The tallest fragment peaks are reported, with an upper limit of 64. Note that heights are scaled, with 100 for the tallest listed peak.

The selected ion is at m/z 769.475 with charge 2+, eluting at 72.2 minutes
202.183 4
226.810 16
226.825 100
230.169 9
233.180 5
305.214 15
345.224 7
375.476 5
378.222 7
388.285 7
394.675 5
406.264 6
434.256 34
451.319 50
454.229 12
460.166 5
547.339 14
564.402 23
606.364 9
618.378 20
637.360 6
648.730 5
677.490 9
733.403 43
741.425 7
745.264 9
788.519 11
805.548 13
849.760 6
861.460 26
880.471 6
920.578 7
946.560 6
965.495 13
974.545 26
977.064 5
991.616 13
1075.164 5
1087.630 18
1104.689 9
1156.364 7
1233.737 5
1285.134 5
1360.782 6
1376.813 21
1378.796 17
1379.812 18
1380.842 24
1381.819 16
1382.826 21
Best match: (tmtpro)-EIADQLLK(tmtpro)
Probability: 0.50
Not ruled out: (tmtpro)-EIADQILK(tmtpro) 0.50
I/L variants: identical fragment masses.
Peak annotations (best match): cleaved tag at 305.214, a1 at 406.264, b1 at 434.256, y1 at 451.319, b2 at 547.339, y2 at 564.402, b3 at 618.378, y3 at 677.490, b4 at 733.403, y4-NH3 at 788.519, y4 at 805.548, b5 at 861.460, y5 at 920.578, b6 at 974.545, y6 at 991.616, b7 at 1087.630, y7 at 1104.689

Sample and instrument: Sample species: Bdellovibrio bacteriovorus HD100. Sample details: strain: HD100 and K-12 MG1655; material: cell pellet; genotype: wild type; medium: Ca/HEPES buffer. Protein cleavage by trypsin. Measured on Orbitrap Fusion Lumos.